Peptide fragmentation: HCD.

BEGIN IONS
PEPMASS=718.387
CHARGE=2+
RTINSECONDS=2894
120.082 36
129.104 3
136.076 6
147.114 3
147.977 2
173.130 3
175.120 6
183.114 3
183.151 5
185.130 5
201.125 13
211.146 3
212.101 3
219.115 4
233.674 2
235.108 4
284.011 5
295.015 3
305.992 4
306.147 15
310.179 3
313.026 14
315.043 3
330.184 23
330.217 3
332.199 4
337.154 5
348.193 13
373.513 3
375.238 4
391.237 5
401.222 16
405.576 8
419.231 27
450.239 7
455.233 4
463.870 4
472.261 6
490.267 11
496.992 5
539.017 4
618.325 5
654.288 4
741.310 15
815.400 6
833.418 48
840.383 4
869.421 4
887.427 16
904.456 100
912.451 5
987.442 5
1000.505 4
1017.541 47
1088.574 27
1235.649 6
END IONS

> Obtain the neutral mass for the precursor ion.
1434.759 Da, calculated as (m/z − 1.00728) × 2.

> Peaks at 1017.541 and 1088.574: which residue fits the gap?
The residue matching the gap of 71.033 is alanine (A), residue mass 71.037.

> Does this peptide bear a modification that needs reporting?
No, none.

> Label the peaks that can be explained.
120.08: imm F
173.13: a2
175.12: y1
183.11: b2-H2O
185.13: int(AL)
201.13: b2
219.12: int(FA)
235.11: int(SF)
306.15: int(SFA)
330.18: b3-H2O
332.20: int(FAL)
348.19: b3
375.24: y3
391.24: a4
401.22: b4-H2O
419.23: b4
490.27: y4
618.33: y5
815.40: y7-H2O
833.42: y7
887.43: y8-NH3
904.46: y8
1000.51: y9-NH3
1017.54: y9
1088.57: y10
1235.65: y11

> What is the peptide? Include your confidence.
- LSFALANTQDTVR - 0.99

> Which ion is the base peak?
The ion y8 accounts for m/z 904.456: the last 8 residues (ANTQDTVR), charge 1+.

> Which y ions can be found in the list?
y1, y3, y4, y5, y7, y8, y9, y10 and y11.

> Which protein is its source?
DnaJ homolog subfamily C member 16 (DNAJC16, Q9Y2G8), residues 406 to 418.

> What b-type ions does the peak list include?
b2, b3 and b4.